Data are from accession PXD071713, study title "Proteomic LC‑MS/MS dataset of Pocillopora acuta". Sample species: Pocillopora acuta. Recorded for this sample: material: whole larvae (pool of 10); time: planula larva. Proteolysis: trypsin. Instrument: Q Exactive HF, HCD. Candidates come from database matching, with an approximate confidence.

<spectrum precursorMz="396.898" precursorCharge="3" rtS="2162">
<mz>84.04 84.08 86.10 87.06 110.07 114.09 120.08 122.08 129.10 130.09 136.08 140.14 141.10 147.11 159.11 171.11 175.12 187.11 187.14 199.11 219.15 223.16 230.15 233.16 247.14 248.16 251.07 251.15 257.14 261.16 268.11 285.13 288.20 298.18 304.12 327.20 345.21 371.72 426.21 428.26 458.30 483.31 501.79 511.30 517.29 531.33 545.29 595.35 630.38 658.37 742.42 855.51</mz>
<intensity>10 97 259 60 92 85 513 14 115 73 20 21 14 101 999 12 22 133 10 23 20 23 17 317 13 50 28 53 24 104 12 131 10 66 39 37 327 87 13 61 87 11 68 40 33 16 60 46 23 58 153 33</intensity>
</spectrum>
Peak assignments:
* 147.11 = y1
* 248.16 = y2
* 345.21 = y3
* 458.30 = y4
* 595.35 = y5
* 298.18 = y5 2+
* 742.42 = y6
* 371.72 = y6 2+
* 855.51 = y7
* 428.26 = y7 2+
* 501.79 = y8 2+
* 187.11 = b2
* 129.10 = y1-H2O
* 130.09 = y1-NH3
* 230.15 = y2-H2O
* 327.20 = y3-H2O
* 159.11 = a2
* 171.11 = PT-CO internal
* 199.11 = PT internal
* 219.15 = VF-CO internal
* 223.16 = HI-CO internal
* 233.16 = FL-CO internal
* 247.14 = VF internal
* 251.15 = HI internal
* 257.14 = FH-CO internal
* 261.16 = FL internal
* 285.13 = FH internal
* 511.30 = LFHI internal
* 545.29 = FLFH internal
* 84.08 = imm(K-NH3)
* 86.10 = imm(L/I)
* 110.07 = imm(H)
* 120.08 = imm(F)
Rank 1: SVFLFHIPTK
Match confidence: high, 99%
Modifications: none
Calculated monoisotopic mass: 1187.6703 Da
Intensity explained: 89%
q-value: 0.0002
Measured neutral mass: 1187.672 Da